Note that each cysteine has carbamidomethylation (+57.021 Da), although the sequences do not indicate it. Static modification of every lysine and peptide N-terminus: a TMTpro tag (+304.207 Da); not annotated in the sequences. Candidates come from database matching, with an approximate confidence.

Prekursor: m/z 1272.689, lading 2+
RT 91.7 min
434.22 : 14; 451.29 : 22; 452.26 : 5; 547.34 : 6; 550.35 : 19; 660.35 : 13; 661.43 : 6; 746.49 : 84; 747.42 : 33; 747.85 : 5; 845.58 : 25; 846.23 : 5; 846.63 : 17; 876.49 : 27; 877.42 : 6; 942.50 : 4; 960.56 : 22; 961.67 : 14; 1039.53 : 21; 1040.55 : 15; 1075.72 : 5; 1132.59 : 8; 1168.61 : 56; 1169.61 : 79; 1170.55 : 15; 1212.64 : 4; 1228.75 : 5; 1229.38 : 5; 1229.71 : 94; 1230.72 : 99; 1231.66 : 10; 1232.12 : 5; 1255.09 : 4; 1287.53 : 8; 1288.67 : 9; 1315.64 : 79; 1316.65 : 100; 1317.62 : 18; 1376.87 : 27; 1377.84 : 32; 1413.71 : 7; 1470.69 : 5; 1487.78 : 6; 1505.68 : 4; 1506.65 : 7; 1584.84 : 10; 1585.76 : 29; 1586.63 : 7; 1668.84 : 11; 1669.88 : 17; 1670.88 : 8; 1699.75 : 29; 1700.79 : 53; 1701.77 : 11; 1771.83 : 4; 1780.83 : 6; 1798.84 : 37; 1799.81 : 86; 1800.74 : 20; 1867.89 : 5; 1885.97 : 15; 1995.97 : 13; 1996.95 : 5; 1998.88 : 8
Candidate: ELLSEYEFPGDDVPVVK
Conf.: 0.99
Formula: C105[13C]14H184N20[15N]4O36
Monoisotopic mass: 2543.3656 Da
Bond coverage: 14 of 16
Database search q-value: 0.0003
From protein: Elongation factor Tu (tuf, A0A291QDM5)
Location: 158-174
Taxon: Streptomyces formicae
Neutral mass: 2543.363 Da
Stretches of unproven order: S4-E5, P14-V15
Ion assignments:
434.22 : 14 <b1>; 451.29 : 22 <y1>; 452.26 : 5 <y1+i>; 547.34 : 6 <b2>; 550.35 : 19 <y2>; 660.35 : 13 <b3>; 661.43 : 6 <b3+i>; 746.49 : 84 <y4>; 747.42 : 33 <?>; 747.85 : 5 <?>; 845.58 : 25 <y5>; 846.23 : 5 <?>; 846.63 : 17 <?>; 876.49 : 27 <b5>; 877.42 : 6 <b5+i>; 942.50 : 4 <y6-H2O>; 960.56 : 22 <y6>; 961.67 : 14 <y6+i>; 1039.53 : 21 <b6>; 1040.55 : 15 <b6+i>; 1075.72 : 5 <y7>; 1132.59 : 8 <y8>; 1168.61 : 56 <b7>; 1169.61 : 79 <?>; 1170.55 : 15 <?>; 1212.64 : 4 <y9-NH3>; 1228.75 : 5 <?>; 1229.38 : 5 <?>; 1229.71 : 94 <y9>; 1230.72 : 99 <?>; 1231.66 : 10 <?>; 1232.12 : 5 <?>; 1255.09 : 4 <?>; 1287.53 : 8 <?>; 1288.67 : 9 <?>; 1315.64 : 79 <b8>; 1316.65 : 100 <?>; 1317.62 : 18 <?>; 1376.87 : 27 <y10>; 1377.84 : 32 <?>; 1413.71 : 7 <?>; 1470.69 : 5 <?>; 1487.78 : 6 <y11-H2O>; 1505.68 : 4 <y11>; 1506.65 : 7 <?>; 1584.84 : 10 <b11>; 1585.76 : 29 <?>; 1586.63 : 7 <?>; 1668.84 : 11 <y12>; 1669.88 : 17 <?>; 1670.88 : 8 <?>; 1699.75 : 29 <b12>; 1700.79 : 53 <?>; 1701.77 : 11 <?>; 1771.83 : 4 <?>; 1780.83 : 6 <?>; 1798.84 : 37 <b13>; 1799.81 : 86 <?>; 1800.74 : 20 <?>; 1867.89 : 5 <?>; 1885.97 : 15 <?>; 1995.97 : 13 <?>; 1996.95 : 5 <?>; 1998.88 : 8 <?>

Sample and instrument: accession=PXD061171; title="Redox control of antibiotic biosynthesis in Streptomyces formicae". In terms of species, the sample is from Streptomyces formicae. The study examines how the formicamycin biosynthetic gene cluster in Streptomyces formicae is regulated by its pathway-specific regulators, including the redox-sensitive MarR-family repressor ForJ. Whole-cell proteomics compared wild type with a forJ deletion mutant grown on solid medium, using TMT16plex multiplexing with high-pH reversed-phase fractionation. Sample conditions: material: whole-cell biomass; medium: SFM agar; time: 5 days growth. Proteolytic enzyme: trypsin. Instrument and fragmentation method: Orbitrap Eclipse, CID. MS2 resolution: low (0.5 m/z tolerance).